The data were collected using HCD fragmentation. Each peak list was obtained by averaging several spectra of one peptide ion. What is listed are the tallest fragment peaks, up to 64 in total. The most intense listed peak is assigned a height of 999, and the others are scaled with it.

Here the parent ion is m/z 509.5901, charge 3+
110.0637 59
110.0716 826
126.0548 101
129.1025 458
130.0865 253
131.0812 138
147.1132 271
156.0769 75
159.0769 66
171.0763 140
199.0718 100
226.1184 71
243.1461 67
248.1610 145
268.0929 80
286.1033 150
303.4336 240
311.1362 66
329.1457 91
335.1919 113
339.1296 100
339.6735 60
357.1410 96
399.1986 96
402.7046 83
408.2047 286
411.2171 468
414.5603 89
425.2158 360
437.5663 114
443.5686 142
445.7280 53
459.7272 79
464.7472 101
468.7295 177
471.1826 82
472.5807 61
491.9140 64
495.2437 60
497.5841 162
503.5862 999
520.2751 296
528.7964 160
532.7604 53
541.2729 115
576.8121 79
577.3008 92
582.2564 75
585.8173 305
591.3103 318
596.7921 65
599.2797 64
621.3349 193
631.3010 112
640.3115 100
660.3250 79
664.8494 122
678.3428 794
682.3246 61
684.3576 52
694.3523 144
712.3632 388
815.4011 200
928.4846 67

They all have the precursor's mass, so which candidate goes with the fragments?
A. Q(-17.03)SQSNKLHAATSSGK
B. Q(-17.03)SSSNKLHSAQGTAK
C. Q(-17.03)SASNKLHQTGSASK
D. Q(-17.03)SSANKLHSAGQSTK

Which one? D, Q(-17.03)SSANKLHSAGQSTK. Looking at matched b and y ions, we get 4 for A, 5 for B, 16 for C and 26 for D.

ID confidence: 99%
What each peak is: y1 at 147.1132; y2 at 248.1610; y3 at 335.1919; y5 at 520.2751; y6 at 591.3103; y7 at 678.3428; y7^2 at 339.6735; y8 at 815.4011; y8^2 at 408.2047; y9 at 928.4846; y9^2 at 464.7472; y10^2 at 528.7964; y11^2 at 585.8173; y12^2 at 621.3349; y12^3 at 414.5603; y13^2 at 664.8494; y13^3 at 443.5686; y14^3 at 472.5807; b2 at 199.0718; b3 at 286.1033; b4 at 357.1410; b5 at 471.1826; b6 at 599.2797; b7 at 712.3632; b8^2 at 425.2158; b9^2 at 468.7295; b11^2 at 532.7604; b12^2 at 596.7921; b13^2 at 640.3115; y1-H2O at 129.1025; y1-NH3 at 130.0865; y8-H2O^2 at 399.1986; y11-H2O^2 at 576.8121; y11-NH3^2 at 577.3008; b3-H2O at 268.0929; b4-H2O at 339.1296; b6-NH3 at 582.2564; b7-H2O at 694.3523; b9-H2O^2 at 459.7272; b10-H2O^2 at 495.2437; b13-H2O^2 at 631.3010; a2 at 171.0763; a4 at 329.1457; p-H2O^3 at 503.5862; int SA-CO at 131.0812; int SA at 159.0769; int NK at 243.1461; immonium H at 110.0716